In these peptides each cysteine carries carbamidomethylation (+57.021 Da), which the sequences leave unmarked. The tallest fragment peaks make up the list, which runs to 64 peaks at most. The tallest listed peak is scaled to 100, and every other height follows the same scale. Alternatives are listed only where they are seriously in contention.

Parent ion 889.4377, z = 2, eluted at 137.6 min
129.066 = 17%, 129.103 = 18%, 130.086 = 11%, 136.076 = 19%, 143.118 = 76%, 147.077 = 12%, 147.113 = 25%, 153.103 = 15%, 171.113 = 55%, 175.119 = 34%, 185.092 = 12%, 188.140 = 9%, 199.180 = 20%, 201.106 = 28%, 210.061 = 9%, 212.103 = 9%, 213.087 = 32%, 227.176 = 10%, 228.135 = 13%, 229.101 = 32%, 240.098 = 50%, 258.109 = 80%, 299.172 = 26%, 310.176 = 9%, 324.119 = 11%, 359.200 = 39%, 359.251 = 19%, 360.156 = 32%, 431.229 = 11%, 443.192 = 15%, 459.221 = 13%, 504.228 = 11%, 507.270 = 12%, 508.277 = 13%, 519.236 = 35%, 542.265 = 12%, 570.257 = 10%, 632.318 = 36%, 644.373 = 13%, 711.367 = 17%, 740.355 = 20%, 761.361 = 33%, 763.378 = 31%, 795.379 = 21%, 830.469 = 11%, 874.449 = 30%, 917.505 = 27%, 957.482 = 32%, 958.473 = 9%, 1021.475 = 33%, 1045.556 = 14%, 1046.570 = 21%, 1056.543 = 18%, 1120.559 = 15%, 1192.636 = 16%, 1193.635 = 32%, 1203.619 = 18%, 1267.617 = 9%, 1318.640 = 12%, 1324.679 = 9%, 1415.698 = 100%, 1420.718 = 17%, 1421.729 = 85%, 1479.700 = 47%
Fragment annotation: y1 +R = 175.119; y3 +PS = 359.200; y4 +C = 519.236; y5 +L = 632.318; y6 +E = 761.361; y7 +L = 874.449; y8 +M[Oxidation] = 1021.475; y9 +V = 1120.559; y10 +F = 1267.617; y12 +PD = 1479.700; y12(2+) = 740.355; b2 +AV = 171.113; b3 +Q = 299.172; y8-CH4SO = 957.482; y10-CH4SO = 1203.619; y11-CH4SO = 1318.640; y12-CH4SO = 1415.698; y13-H2O(2+) = 795.379; b2-H2O = 153.103; a2 = 143.118; internal PDF = 360.156; internal PDFV = 459.221
Call: AVQPDFVM[Oxidation]LELCPSR
Certainty: high
Molecular formula: C77H124N20O24S2 | Share of listed intensity explained: 46% | Cleavages seen: 11 of 14 | Stretches of unproven order: A1-V2, P4-D5, P13-S14

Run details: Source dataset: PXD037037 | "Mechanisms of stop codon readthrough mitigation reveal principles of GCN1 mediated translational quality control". The study covers Caenorhabditis elegans and Homo sapiens. Digestion was done with trypsin. Recorded with HCD fragmentation (instrument: Q Exactive HF).